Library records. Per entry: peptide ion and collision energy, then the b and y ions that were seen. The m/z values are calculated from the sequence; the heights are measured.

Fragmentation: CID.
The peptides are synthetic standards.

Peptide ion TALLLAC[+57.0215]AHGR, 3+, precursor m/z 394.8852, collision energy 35
moz=173.092 | h=125 | assignment=b2+
moz=175.119 | h=2 | assignment=y1+
moz=185.103 | h=17 | assignment=y3++
moz=220.622 | h=1 | assignment=y4++
moz=232.140 | h=10 | assignment=y2+
moz=286.176 | h=79 | assignment=b3+
moz=300.637 | h=51 | assignment=y5++
moz=336.156 | h=84 | assignment=y6++
moz=369.199 | h=15 | assignment=y3+
moz=392.698 | h=1 | assignment=y7++
moz=399.260 | h=5 | assignment=b4+
moz=440.236 | h=14 | assignment=y4+
moz=449.240 | h=200 | assignment=y8++
moz=504.768 | h=2 | assignment=b10++
moz=505.782 | h=999 | assignment=y9++
moz=512.344 | h=14 | assignment=b5+
moz=541.300 | h=34 | assignment=y10++
moz=583.381 | h=5 | assignment=b6+
moz=600.267 | h=22 | assignment=y5+
moz=671.304 | h=8 | assignment=y6+
moz=743.412 | h=1 | assignment=b7+
moz=784.388 | h=1 | assignment=y7+

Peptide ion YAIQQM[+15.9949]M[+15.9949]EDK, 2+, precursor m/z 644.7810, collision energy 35
moz=235.108 | h=279 | assignment=b2+
moz=262.140 | h=93 | assignment=y2+
moz=343.130 | h=5 | assignment=y5++
moz=348.192 | h=159 | assignment=b3+
moz=391.182 | h=78 | assignment=y3+
moz=407.159 | h=5 | assignment=y6++
moz=471.189 | h=143 | assignment=y7++
moz=476.250 | h=126 | assignment=b4+
moz=527.731 | h=999 | assignment=y8++
moz=538.218 | h=136 | assignment=y4+
moz=563.249 | h=84 | assignment=y9++
moz=604.309 | h=194 | assignment=b5+
moz=685.253 | h=291 | assignment=y5+
moz=751.344 | h=57 | assignment=b6+
moz=813.312 | h=517 | assignment=y6+
moz=898.380 | h=61 | assignment=b7+
moz=941.370 | h=657 | assignment=y7+
moz=1027.422 | h=133 | assignment=b8+
moz=1054.454 | h=238 | assignment=y8+
moz=1125.491 | h=38 | assignment=y9+
moz=1142.449 | h=128 | assignment=b9+

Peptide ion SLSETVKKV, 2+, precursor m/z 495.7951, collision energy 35
moz=201.123 | h=290 | assignment=b2+
moz=237.176 | h=1 | assignment=y4++
moz=246.181 | h=215 | assignment=y2+
moz=288.155 | h=89 | assignment=b3+
moz=352.221 | h=9 | assignment=y6++
moz=373.208 | h=20 | assignment=b7++
moz=374.276 | h=144 | assignment=y3+
moz=395.737 | h=965 | assignment=y7++
moz=417.198 | h=75 | assignment=b4+
moz=437.256 | h=188 | assignment=b8++
moz=452.279 | h=155 | assignment=y8++
moz=473.345 | h=170 | assignment=y4+
moz=518.246 | h=32 | assignment=b5+
moz=574.392 | h=284 | assignment=y5+
moz=617.314 | h=77 | assignment=b6+
moz=703.435 | h=188 | assignment=y6+
moz=745.409 | h=35 | assignment=b7+
moz=790.467 | h=999 | assignment=y7+
moz=873.504 | h=105 | assignment=b8+
moz=903.551 | h=5 | assignment=y8+

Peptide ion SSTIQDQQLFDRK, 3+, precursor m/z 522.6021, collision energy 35
moz=147.113 | h=1 | assignment=y1+
moz=152.111 | h=2 | assignment=y2++
moz=175.071 | h=52 | assignment=b2+
moz=209.624 | h=1 | assignment=y3++
moz=276.119 | h=12 | assignment=b3+
moz=283.158 | h=5 | assignment=y4++
moz=303.214 | h=37 | assignment=y2+
moz=339.700 | h=6 | assignment=y5++
moz=389.203 | h=24 | assignment=b4+
moz=403.730 | h=3 | assignment=y6++
moz=418.241 | h=6 | assignment=y3+
moz=467.759 | h=60 | assignment=y7++
moz=517.262 | h=1 | assignment=b5+
moz=525.272 | h=15 | assignment=y8++
moz=565.309 | h=18 | assignment=y4+
moz=589.302 | h=366 | assignment=y9++
moz=632.289 | h=15 | assignment=b6+
moz=645.844 | h=438 | assignment=y10++
moz=678.393 | h=8 | assignment=y5+
moz=696.367 | h=999 | assignment=y11++
moz=739.884 | h=58 | assignment=y12++
moz=760.347 | h=2 | assignment=b7+
moz=806.452 | h=4 | assignment=y6+
moz=888.406 | h=2 | assignment=b8+
moz=934.510 | h=3 | assignment=y7+
moz=1001.490 | h=1 | assignment=b9+
moz=1049.537 | h=1 | assignment=y8+
moz=1177.596 | h=1 | assignment=y9+
moz=1263.585 | h=1 | assignment=b11+

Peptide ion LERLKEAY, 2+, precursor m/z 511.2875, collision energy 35
moz=182.081 | h=156 | assignment=y1+
moz=243.134 | h=44 | assignment=b2+
moz=253.118 | h=161 | assignment=y2+
moz=255.632 | h=9 | assignment=y4++
moz=256.663 | h=1 | assignment=b4++
moz=312.174 | h=14 | assignment=y5++
moz=320.711 | h=72 | assignment=b5++
moz=382.161 | h=35 | assignment=y3+
moz=385.232 | h=218 | assignment=b6++
moz=390.224 | h=210 | assignment=y6++
moz=399.235 | h=194 | assignment=b3+
moz=420.751 | h=999 | assignment=b7++
moz=454.745 | h=50 | assignment=y7++
moz=510.256 | h=1 | assignment=y4+
moz=512.319 | h=27 | assignment=b4+
moz=623.340 | h=58 | assignment=y5+
moz=640.414 | h=569 | assignment=b5+
moz=769.457 | h=303 | assignment=b6+
moz=779.441 | h=74 | assignment=y6+
moz=840.494 | h=137 | assignment=b7+
moz=908.484 | h=27 | assignment=y7+

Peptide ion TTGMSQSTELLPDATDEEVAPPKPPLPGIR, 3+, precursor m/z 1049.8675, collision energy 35
moz=345.224 | h=1 | assignment=y3+
moz=375.237 | h=3 | assignment=y7++
moz=391.165 | h=6 | assignment=b4+
moz=439.285 | h=6 | assignment=y8++
moz=442.277 | h=20 | assignment=y4+
moz=478.197 | h=6 | assignment=b5+
moz=536.337 | h=78 | assignment=y10++
moz=555.361 | h=2 | assignment=y5+
moz=606.255 | h=17 | assignment=b6+
moz=621.390 | h=6 | assignment=y12++
moz=652.414 | h=8 | assignment=y6+
moz=693.287 | h=11 | assignment=b7+
moz=749.467 | h=114 | assignment=y7+
moz=750.433 | h=71 | assignment=y14++
moz=794.335 | h=11 | assignment=b8+
moz=807.946 | h=8 | assignment=y15++
moz=858.470 | h=22 | assignment=y16++
moz=877.562 | h=7 | assignment=y8+
moz=923.378 | h=30 | assignment=b9+
moz=951.502 | h=25 | assignment=y18++
moz=974.615 | h=21 | assignment=y9+
moz=1000.028 | h=999 | assignment=y19++
moz=1036.462 | h=36 | assignment=b10+
moz=1071.667 | h=176 | assignment=y10+
moz=1113.112 | h=205 | assignment=y21++
moz=1142.704 | h=38 | assignment=y11+
moz=1149.546 | h=144 | assignment=b11+
moz=1200.068 | h=1 | assignment=b23++
moz=1228.158 | h=281 | assignment=y23++
moz=1241.773 | h=14 | assignment=y12+
moz=1246.598 | h=9 | assignment=b12+
moz=1248.594 | h=1 | assignment=b24++
moz=1297.120 | h=1 | assignment=b25++
moz=1335.703 | h=84 | assignment=y25++
moz=1361.625 | h=15 | assignment=b13+
moz=1370.815 | h=23 | assignment=y13+
moz=1402.189 | h=1 | assignment=b27++
moz=1430.700 | h=2 | assignment=b28++
moz=1432.662 | h=4 | assignment=b14+
moz=1444.739 | h=7 | assignment=y27++
moz=1487.242 | h=4 | assignment=b29++
moz=1499.858 | h=12 | assignment=y14+
moz=1533.710 | h=2 | assignment=b15+
moz=1614.885 | h=3 | assignment=y15+
moz=1648.737 | h=3 | assignment=b16+
moz=1715.933 | h=1 | assignment=y16+
moz=1777.780 | h=1 | assignment=b17+
moz=1786.970 | h=4 | assignment=y17+
moz=1901.997 | h=1 | assignment=y18+
moz=1906.822 | h=1 | assignment=b18+
moz=1999.049 | h=5 | assignment=y19+

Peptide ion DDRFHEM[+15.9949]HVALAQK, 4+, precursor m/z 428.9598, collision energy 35
moz=138.089 | h=3 | assignment=y2++
moz=147.113 | h=51 | assignment=y1+
moz=194.085 | h=1 | assignment=b3++
moz=224.435 | h=1 | assignment=b5+++
moz=230.150 | h=19 | assignment=y4++
moz=231.061 | h=9 | assignment=b2+
moz=256.157 | h=9 | assignment=y7+++
moz=265.668 | h=18 | assignment=y5++
moz=267.449 | h=4 | assignment=b6+++
moz=275.171 | h=26 | assignment=y2+
moz=305.169 | h=9 | assignment=y8+++
moz=315.203 | h=70 | assignment=y6++
moz=316.461 | h=17 | assignment=b7+++
moz=336.148 | h=58 | assignment=b5++
moz=346.208 | h=117 | assignment=y3+
moz=348.183 | h=11 | assignment=y9+++
moz=362.147 | h=133 | assignment=b8+++
moz=383.732 | h=27 | assignment=y7++
moz=387.162 | h=105 | assignment=b3+
moz=393.869 | h=50 | assignment=y10+++
moz=395.170 | h=274 | assignment=b9+++
moz=400.670 | h=500 | assignment=b6++
moz=418.849 | h=317 | assignment=b10+++
moz=456.544 | h=53 | assignment=b11+++
moz=457.250 | h=71 | assignment=y8++
moz=459.293 | h=445 | assignment=y4+
moz=474.187 | h=40 | assignment=b7++
moz=480.223 | h=100 | assignment=b12+++
moz=494.926 | h=81 | assignment=y12+++
moz=521.771 | h=89 | assignment=y9++
moz=522.909 | h=92 | assignment=b13+++
moz=530.330 | h=445 | assignment=y5+
moz=533.268 | h=34 | assignment=y13+++
moz=534.231 | h=47 | assignment=b4+
moz=542.717 | h=999 | assignment=b8++
moz=590.301 | h=20 | assignment=y10++
moz=592.251 | h=152 | assignment=b9++
moz=627.770 | h=167 | assignment=b10++
moz=629.398 | h=49 | assignment=y6+
moz=671.290 | h=19 | assignment=b5+
moz=684.312 | h=129 | assignment=b11++
moz=719.830 | h=97 | assignment=b12++
moz=766.457 | h=3 | assignment=y7+
moz=799.399 | h=1 | assignment=y13++
moz=800.332 | h=12 | assignment=b6+
moz=947.368 | h=12 | assignment=b7+
moz=1042.535 | h=1 | assignment=y9+

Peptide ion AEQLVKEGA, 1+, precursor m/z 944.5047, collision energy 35
moz=276.119 | h=2 | assignment=y3+
moz=329.146 | h=86 | assignment=b3+
moz=404.214 | h=234 | assignment=y4+
moz=442.230 | h=231 | assignment=b4+
moz=503.282 | h=104 | assignment=y5+
moz=541.298 | h=427 | assignment=b5+
moz=616.366 | h=42 | assignment=y6+
moz=669.393 | h=54 | assignment=b6+
moz=744.425 | h=61 | assignment=y7+
moz=798.436 | h=999 | assignment=b7+
moz=855.457 | h=289 | assignment=b8+
moz=873.468 | h=9 | assignment=y8+

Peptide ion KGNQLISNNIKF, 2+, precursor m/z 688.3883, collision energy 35
moz=294.181 | h=190 | assignment=y2+
moz=300.167 | h=19 | assignment=b3+
moz=327.700 | h=4 | assignment=b6++
moz=371.216 | h=5 | assignment=b7++
moz=407.265 | h=22 | assignment=y3+
moz=418.237 | h=3 | assignment=y7++
moz=428.225 | h=25 | assignment=b4+
moz=428.238 | h=25 | assignment=b8++
moz=485.259 | h=110 | assignment=b9++
moz=521.308 | h=17 | assignment=y4+
moz=538.809 | h=3 | assignment=y9++
moz=541.309 | h=151 | assignment=b5+
moz=541.801 | h=151 | assignment=b10++
moz=605.849 | h=61 | assignment=b11++
moz=624.341 | h=12 | assignment=y11++
moz=635.351 | h=36 | assignment=y5+
moz=654.393 | h=382 | assignment=b6+
moz=722.383 | h=237 | assignment=y6+
moz=741.425 | h=47 | assignment=b7+
moz=835.467 | h=124 | assignment=y7+
moz=855.468 | h=54 | assignment=b8+
moz=948.551 | h=67 | assignment=y8+
moz=969.511 | h=272 | assignment=b9+
moz=1076.610 | h=14 | assignment=y9+
moz=1082.595 | h=999 | assignment=b10+
moz=1190.653 | h=15 | assignment=y10+
moz=1210.690 | h=14 | assignment=b11+
moz=1247.674 | h=112 | assignment=y11+

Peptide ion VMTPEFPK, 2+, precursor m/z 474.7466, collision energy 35
moz=147.113 | h=8 | assignment=y1+
moz=231.116 | h=312 | assignment=b2+
moz=244.166 | h=20 | assignment=y2+
moz=309.168 | h=9 | assignment=y5++
moz=332.164 | h=211 | assignment=b3+
moz=359.692 | h=55 | assignment=y6++
moz=391.234 | h=18 | assignment=y3+
moz=425.212 | h=14 | assignment=y7++
moz=429.217 | h=8 | assignment=b4+
moz=520.277 | h=5 | assignment=y4+
moz=558.259 | h=13 | assignment=b5+
moz=617.329 | h=281 | assignment=y5+
moz=705.328 | h=20 | assignment=b6+
moz=718.377 | h=999 | assignment=y6+
moz=802.380 | h=7 | assignment=b7+
moz=849.417 | h=30 | assignment=y7+